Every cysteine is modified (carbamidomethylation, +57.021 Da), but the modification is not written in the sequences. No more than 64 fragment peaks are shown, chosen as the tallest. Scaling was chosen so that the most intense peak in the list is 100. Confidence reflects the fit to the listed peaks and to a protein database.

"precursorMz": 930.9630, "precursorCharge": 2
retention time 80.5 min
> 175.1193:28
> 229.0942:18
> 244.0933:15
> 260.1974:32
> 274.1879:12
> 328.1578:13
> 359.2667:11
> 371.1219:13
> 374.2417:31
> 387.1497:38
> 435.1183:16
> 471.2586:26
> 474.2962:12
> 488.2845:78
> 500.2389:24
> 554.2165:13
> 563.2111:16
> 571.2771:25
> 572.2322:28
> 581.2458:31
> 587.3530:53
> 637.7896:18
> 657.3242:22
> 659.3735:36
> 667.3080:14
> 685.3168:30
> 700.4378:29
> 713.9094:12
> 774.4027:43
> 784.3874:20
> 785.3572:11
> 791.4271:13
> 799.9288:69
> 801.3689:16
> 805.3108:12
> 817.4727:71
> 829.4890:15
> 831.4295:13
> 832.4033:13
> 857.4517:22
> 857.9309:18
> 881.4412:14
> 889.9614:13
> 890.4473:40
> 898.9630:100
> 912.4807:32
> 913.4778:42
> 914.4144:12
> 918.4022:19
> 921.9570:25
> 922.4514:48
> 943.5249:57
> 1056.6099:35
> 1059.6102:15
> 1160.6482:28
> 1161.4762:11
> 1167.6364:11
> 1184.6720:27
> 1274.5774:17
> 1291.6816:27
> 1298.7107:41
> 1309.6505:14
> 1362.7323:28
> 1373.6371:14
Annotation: 229.0942 -> int NN, 244.0933 -> int NE, 260.1974 -> y2, 371.1219 -> b4-64, 374.2417 -> y3, 435.1183 -> b4, 471.2586 -> y4-17, 488.2845 -> y4, 563.2111 -> b5, 572.2322 -> b10-18^2+, 581.2458 -> b10^2+, 587.3530 -> y5, 637.7896 -> b11^2+, 700.4378 -> y6, 713.9094 -> y12^2+, 791.4271 -> y14-17^2+, 799.9288 -> y14^2+, 801.3689 -> b14^2+, 805.3108 -> b7, 829.4890 -> y7, 857.4517 -> y15^2+, 898.9630 -> precursor-64^2+, 918.4022 -> b8, 921.9570 -> precursor-18^2+, 922.4514 -> precursor-17^2+, 943.5249 -> y8, 1056.6099 -> y9, 1161.4762 -> b10, 1167.6364 -> y10-17, 1184.6720 -> y10, 1274.5774 -> b11, 1298.7107 -> y11, 1309.6505 -> b12-64, 1373.6371 -> b12
Call: M[Oxidation]N[Deamidated]GDKNQINEIVNNLK
Certainty: 0.99
Chemical formula: C76H129N23O29S; Mass error: +3.6 ppm; Backbone bonds with an ion: 13 of 15; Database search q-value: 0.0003

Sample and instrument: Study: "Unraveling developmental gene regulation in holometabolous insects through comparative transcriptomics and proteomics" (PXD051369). Species sampled: Bombyx mori. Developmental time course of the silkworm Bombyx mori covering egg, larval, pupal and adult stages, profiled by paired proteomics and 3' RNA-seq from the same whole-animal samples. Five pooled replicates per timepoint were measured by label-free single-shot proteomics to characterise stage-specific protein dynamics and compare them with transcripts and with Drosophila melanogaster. Experimental condition: material: whole animal; time: pupa, day 3 post-pupation; stage: pupa. Digestion was done with trypsin. Acquisition details: instrument Orbitrap Exploris 480, fragmentation HCD.